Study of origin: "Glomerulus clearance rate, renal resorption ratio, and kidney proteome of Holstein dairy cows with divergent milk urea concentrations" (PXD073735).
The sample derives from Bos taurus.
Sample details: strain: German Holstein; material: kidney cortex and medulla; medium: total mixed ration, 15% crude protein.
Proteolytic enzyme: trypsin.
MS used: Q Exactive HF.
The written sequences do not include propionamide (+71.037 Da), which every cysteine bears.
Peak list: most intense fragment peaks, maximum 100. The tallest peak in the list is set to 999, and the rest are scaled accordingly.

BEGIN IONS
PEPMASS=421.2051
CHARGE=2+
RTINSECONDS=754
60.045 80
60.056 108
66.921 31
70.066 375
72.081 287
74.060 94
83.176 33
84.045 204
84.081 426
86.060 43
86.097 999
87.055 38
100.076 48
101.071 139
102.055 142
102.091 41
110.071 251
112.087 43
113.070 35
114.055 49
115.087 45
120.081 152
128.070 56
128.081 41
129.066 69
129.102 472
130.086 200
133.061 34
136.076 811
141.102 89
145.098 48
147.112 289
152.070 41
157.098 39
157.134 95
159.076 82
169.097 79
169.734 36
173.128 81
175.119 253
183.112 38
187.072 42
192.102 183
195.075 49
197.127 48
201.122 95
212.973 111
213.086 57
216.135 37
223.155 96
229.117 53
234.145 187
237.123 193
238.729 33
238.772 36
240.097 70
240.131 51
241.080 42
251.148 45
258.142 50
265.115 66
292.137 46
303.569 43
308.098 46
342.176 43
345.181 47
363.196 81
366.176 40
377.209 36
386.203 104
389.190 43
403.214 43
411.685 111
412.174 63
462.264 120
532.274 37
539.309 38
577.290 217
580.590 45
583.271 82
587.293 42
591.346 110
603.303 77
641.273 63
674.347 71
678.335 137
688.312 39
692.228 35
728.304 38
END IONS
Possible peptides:
  YTDVSTR, probability 0.98
Mods: none | Molecular formula: C35H56N10O14 | Calculated monoisotopic mass: 840.3977 Da | Precursor mass error: -2.5 ppm | Bonds covered: 5 of 6 | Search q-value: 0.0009
Identified fragments: 60.05 [immonium S], 72.08 [immonium V], 74.06 [immonium T], 112.09 [immonium R-NH3], 136.08 [immonium Y], 175.12 [y1], 237.12 [a2], 265.12 [b2], 345.18 [y3-H2O], 363.20 [y3], 462.26 [y4], 577.29 [y5], 678.34 [y6]